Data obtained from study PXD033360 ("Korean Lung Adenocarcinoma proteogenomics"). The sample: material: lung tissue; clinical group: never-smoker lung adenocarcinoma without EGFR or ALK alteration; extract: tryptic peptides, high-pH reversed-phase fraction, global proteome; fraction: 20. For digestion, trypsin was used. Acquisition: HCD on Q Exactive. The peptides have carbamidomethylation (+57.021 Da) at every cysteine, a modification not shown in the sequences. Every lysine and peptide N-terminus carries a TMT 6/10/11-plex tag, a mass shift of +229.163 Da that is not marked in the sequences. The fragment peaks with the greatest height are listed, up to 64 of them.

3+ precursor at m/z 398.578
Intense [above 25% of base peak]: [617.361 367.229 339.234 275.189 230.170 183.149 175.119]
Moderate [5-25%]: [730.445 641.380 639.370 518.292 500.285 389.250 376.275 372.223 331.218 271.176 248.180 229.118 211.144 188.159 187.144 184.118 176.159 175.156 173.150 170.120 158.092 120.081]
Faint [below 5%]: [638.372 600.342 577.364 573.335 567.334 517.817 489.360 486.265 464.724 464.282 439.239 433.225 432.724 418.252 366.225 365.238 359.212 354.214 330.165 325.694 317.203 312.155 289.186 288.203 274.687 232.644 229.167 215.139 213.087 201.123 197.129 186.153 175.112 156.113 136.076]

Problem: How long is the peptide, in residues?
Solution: 8 residues long.

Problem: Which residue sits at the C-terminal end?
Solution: Arginine (R).

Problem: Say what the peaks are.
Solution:
y1 +R 175.119
y2 +L 288.203
y3 +T 389.250
y4 +E 518.292
y5 +V 617.361
y6 +I 730.445
b1 +H 367.229
b1^2+ 184.118
b2 +P 464.282
b2^2+ 232.644
b3 +I 577.364
b3^2+ 289.186
y1-17 158.092
y2-17 271.176
y3-17 372.223
y4-18 500.285
a1 339.234
int(PI-28) 183.149
int(TL-28) 187.144
int(TL-18) 197.129
int(VE-28) 201.123
int(PI) 211.144
int(TL) 215.139
int(VE) 229.118
int(VET-18) 312.155
int(VET) 330.165
whole tag 230.170

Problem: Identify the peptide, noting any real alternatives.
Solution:
* HPIVETLR (0.99)

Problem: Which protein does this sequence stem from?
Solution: Heat shock protein HSP 90-beta (HSP90AB1, P08238), residues 632 to 639.

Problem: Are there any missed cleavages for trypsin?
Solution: None were missed.